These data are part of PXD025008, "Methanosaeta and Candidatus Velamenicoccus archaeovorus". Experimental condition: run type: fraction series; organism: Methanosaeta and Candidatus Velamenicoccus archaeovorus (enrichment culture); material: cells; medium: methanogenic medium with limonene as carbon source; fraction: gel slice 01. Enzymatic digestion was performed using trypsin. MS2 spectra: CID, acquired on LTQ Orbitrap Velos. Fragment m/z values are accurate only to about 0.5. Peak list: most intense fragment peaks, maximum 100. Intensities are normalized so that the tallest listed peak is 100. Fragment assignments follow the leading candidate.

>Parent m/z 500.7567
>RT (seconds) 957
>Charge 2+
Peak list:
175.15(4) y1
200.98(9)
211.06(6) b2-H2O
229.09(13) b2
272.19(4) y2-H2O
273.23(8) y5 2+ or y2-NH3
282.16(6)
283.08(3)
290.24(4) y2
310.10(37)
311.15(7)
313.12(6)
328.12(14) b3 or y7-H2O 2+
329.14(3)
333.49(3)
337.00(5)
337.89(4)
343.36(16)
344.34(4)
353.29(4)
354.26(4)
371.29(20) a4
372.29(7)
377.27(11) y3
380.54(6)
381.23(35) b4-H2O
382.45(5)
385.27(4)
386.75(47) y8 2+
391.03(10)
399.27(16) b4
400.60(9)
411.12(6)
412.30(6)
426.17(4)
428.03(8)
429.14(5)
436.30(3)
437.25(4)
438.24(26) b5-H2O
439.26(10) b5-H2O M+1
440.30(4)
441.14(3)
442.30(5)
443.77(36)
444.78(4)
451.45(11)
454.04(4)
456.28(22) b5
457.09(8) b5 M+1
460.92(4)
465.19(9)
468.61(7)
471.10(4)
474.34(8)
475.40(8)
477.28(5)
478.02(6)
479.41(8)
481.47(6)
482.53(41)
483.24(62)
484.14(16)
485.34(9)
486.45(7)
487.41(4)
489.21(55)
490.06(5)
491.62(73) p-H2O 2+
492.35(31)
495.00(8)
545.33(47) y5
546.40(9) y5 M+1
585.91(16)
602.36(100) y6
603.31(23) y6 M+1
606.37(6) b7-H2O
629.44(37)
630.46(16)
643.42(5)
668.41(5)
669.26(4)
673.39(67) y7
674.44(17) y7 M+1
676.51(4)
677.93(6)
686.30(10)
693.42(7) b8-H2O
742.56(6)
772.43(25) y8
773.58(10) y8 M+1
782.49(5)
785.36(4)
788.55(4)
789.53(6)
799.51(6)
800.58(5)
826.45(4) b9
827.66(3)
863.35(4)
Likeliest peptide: EVVAGPASDR
Certainty: confident, 99%
Elemental formula: C41H69N13O16; Theoretical neutral mass: 999.4985 Da; Share of listed intensity explained: 48%; Cleavages seen: 7 of 9; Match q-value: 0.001